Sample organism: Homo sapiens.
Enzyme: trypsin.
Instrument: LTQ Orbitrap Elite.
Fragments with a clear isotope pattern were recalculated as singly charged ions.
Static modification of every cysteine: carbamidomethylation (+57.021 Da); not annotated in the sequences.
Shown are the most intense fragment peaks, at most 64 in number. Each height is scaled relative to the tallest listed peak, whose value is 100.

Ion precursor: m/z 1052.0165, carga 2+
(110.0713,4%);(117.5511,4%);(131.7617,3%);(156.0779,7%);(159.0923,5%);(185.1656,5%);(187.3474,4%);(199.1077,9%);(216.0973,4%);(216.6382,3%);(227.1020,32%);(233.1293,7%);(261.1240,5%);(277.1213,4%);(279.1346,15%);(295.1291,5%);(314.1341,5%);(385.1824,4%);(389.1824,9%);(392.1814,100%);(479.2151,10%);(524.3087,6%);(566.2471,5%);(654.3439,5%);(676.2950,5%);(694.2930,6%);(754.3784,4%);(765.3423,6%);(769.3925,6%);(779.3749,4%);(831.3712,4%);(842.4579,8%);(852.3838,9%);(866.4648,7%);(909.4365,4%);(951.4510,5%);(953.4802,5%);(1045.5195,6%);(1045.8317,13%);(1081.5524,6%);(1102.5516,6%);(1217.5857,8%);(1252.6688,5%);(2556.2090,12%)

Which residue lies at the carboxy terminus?
Phenylalanine (F).

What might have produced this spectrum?
GPLLEDGALSQAVSAGASSPEF (0.99)

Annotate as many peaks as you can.
internal PE-CO: 199.1077
internal SQ: 216.0973
internal PE: 227.1020
y2-H2O: 277.1213
y2: 295.1291
internal SPE: 314.1341
y3: 392.1814
y4: 479.2151
y5: 566.2471
y7-H2O: 676.2950
y8: 765.3423
y9: 852.3838
b9: 866.4648
y10: 951.4510
b11: 1081.5524